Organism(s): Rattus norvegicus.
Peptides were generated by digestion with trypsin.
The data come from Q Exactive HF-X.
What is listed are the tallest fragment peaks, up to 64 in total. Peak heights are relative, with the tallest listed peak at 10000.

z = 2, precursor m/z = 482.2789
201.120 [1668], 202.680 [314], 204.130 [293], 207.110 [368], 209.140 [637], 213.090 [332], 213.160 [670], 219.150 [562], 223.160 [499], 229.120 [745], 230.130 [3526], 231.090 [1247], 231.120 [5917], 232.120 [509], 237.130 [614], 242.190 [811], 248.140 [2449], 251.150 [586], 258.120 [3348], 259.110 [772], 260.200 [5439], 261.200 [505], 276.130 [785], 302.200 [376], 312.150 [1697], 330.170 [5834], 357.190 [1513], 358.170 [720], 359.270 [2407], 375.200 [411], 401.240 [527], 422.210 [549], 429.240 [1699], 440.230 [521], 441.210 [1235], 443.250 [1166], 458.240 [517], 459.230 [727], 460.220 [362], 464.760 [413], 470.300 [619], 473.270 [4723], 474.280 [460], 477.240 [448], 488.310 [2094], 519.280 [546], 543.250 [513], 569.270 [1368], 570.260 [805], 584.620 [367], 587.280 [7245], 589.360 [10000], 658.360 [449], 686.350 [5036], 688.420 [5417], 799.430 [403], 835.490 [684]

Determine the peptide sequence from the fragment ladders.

The neutral mass calculated from the precursor m/z 482.2789 and charge 2+ is 962.543 Da.

The y-ion series, read from the C-terminus, with a start of 19.018 (water plus a proton):
y2 260.200: +241.182 = a gap that could be K + L/I
y3 359.270: +99.070 = V
y4 488.310: +129.040 = E
y5 589.360: +101.050 = T
y6 688.420: +99.060 = V
y7 835.490: +147.070 = F
The whole peptide (MH+) lies 128.06 above the last y ion, matching Q

Reading the b ions from the N-terminus, with a proton (1.007) as the start:
b2 276.130: +275.123 = a gap that could be F + Q, or K + M(+15.99)
b3 375.200: +99.070 = V

So far the sequence reads QFVTEV[gap 241.182], with masses in place of the unread parts.

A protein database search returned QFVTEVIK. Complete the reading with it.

Gap 241.182 -> IK (241.179)
The whole peptide comes to 962.544 Da, against 962.543 measured.

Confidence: 99%
Peaks accounted for: 213.160: int(VI); 229.120: int(EV); 248.140: a2+; 258.120: b2-H2O+; 259.110: b2-NH3+; 260.200: y2+; 276.130: b2+; 357.190: b3-H2O+; 358.170: b3-NH3+; 359.270: y3+; 375.200: b3+; 443.250: int(TEVI); 458.240: b4-H2O+; 459.230: b4-NH3+; 470.300: y4-H2O+; 473.270: precursor-H2O++; 488.310: y4+; 587.280: b5-H2O+; 589.360: y5+; 686.350: b6-H2O+; 688.420: y6+; 799.430: b7-H2O+; 835.490: y7+